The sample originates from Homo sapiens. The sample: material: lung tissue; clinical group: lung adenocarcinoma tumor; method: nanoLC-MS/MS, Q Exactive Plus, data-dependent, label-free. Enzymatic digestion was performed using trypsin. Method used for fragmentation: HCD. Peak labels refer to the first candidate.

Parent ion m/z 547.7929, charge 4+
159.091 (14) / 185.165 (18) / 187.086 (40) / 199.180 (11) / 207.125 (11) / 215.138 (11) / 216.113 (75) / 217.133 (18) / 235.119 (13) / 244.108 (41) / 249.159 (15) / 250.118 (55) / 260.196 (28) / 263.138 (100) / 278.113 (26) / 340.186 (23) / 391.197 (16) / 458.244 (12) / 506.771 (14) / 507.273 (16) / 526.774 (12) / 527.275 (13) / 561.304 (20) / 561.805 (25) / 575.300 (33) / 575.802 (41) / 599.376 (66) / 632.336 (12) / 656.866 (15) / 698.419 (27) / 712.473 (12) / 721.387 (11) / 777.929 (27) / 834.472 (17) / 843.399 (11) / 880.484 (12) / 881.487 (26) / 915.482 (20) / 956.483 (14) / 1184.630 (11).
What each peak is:
260.20 → y2
599.38 → y5
1184.63 → y10
656.87 → y11 2+
721.39 → y12 2+
777.93 → y13 2+
834.47 → y14 2+
244.11 → b2
216.11 → a2
340.19 → internal PIE
391.20 → internal NYI
159.09 → immonium W
Candidate: GWNYILEKYDGHLPIEIK
Confidence in the match: very high, 99%
Mods: none; Chemical formula: C104H154N24O28; Error: +2.8 ppm; Explained intensity: 35%; Taxon: Homo sapiens; Measured neutral mass: 2187.142 Da; Order not fixed by the main ion series: G1-W2, N3-Y4, Y9-L13, P14-E16, I17-K18